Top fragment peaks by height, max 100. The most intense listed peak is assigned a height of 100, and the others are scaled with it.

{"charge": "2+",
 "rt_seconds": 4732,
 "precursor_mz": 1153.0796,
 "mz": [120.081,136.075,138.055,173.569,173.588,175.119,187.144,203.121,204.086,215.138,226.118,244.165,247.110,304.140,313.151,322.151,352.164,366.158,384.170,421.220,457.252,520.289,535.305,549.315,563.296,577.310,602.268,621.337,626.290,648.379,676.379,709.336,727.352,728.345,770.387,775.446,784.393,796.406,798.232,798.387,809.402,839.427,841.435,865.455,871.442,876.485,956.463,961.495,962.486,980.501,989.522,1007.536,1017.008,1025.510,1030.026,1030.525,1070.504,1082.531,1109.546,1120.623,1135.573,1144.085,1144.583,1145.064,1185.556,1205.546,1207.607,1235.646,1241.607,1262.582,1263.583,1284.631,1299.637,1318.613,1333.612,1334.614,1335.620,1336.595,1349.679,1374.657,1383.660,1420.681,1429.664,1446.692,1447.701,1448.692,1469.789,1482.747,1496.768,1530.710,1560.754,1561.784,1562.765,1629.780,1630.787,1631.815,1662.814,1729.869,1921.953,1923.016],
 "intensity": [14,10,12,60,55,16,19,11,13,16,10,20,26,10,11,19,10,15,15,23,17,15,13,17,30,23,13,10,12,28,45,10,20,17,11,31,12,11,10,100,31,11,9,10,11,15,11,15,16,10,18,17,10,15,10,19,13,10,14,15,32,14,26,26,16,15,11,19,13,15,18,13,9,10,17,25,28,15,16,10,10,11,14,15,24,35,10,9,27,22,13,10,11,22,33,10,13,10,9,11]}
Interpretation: AALPSHVVTMLDNFPTNLHPM [firm]
PTMs: none
Elemental formula: C103H161N27O29S2
Calculated mass: 2304.1395 Da
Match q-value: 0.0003
Cleavage: one end was not made by the enzyme
Fragment annotation: 676.379 is b7 | 1630.787 is y14 isotope | 809.402 is y7 | 775.446 is b8 | 563.296 is PTNLH internal | 648.379 is a7 | 1496.768 is b14 | 247.110 is y2 | 1144.583 is precursor-NH3²⁺ | 577.310 is b6 | 421.220 is PSHV internal | 1629.780 is y14 | 1530.710 is y13 | 1030.525 is b19²⁺ isotope | 322.151 is PSH internal | 1235.646 is b12 | 989.522 is b10-H2O | 1007.536 is b10 | 549.315 is a6 | 1349.679 is b13 | 366.158 is y3-H2O | 1120.623 is b11 | 384.170 is y3 | 876.485 is b9 | 961.495 is b18²⁺ | 1025.510 is y18²⁺ | 520.289 is PSHVV internal | 1144.085 is precursor-H2O²⁺ | 120.081 is imm. F | 1429.664 is y12 | 1070.504 is y9 | 839.427 is b16-NH3²⁺ | 313.151 is PTN internal | 956.463 is y8 | 621.337 is PSHVVT internal | 304.140 is PSH-H2O internal | 1030.026 is b19²⁺

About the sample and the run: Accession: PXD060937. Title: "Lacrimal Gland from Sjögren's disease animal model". Organism(s): Mus musculus. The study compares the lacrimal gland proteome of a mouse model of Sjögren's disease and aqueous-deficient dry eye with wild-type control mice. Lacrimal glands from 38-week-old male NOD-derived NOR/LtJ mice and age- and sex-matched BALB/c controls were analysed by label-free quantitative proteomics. Lacrimal glands lysed in 8 M urea buffer, sonicated; 200 µg protein digested with trypsin/Lys-C on S-Trap; nanoLC (C18, 120 min gradient) on Orbitrap Fusion, DDA top-20 HCD, label-free quantitation. Sample details: material: lacrimal gland; strain: NOR/LtJ (NOD-derived); health: Sjögren's disease model (dry eye); time: 38 weeks of age; extract: urea lysate, S-Trap tryptic digest. Cleavage enzyme: trypsin. Spectra were recorded on Orbitrap Fusion ETD using HCD fragmentation.